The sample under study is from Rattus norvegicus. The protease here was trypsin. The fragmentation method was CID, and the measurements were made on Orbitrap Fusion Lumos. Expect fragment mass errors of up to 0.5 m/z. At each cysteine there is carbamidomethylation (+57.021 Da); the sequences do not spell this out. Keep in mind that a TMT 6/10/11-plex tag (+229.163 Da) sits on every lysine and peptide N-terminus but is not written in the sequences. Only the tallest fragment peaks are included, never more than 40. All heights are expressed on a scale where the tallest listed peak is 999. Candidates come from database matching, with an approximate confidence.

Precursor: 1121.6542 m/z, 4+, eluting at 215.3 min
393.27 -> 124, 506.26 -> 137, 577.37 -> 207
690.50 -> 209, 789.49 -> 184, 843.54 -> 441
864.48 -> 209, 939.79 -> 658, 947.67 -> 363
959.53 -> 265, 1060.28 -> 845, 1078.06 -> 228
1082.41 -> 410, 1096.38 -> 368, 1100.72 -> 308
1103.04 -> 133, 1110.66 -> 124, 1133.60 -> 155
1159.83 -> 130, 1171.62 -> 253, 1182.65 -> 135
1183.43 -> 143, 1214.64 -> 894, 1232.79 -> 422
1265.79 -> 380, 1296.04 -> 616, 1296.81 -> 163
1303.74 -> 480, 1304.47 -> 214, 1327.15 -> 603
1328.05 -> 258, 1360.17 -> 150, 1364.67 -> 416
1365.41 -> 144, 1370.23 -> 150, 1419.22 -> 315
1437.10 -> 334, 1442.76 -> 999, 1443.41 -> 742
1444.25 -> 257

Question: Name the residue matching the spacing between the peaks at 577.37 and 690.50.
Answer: Measured gap 113.13 versus residue mass 113.08: a match to leucine or isoleucine (L/I).

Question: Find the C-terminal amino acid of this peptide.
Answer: Lysine [K].

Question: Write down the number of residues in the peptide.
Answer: Residue count: 31.

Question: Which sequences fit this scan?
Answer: YIAIVSTTVETKEPEKEIRPALELLEPIEQK
Estimated confidence: almost certain
Other candidates: none close

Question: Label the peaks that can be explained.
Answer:
b26^3	1214.64
y21^3	1060.28
y14^2	939.79
y18^2	1296.04
y29^3	1327.15
b17^2	1303.74
y5	843.54
y26^3	1232.79
y30^3	1364.67
y27^3	1265.79
b23^3	1096.38
b13^2	947.67
b7-H2O or b19^3	959.53
b25^3	1171.62
b4	690.50
y18^3	864.48
b3	577.37
b5	789.49
y19^2 or b18^2	1360.17
b30^3	1370.23
b2	506.26
y16^2	1182.65
y22^3	1103.04
b9-H2O	1159.83
b1	393.27

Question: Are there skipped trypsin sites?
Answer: 2; cleavage was missed after K12 and K16.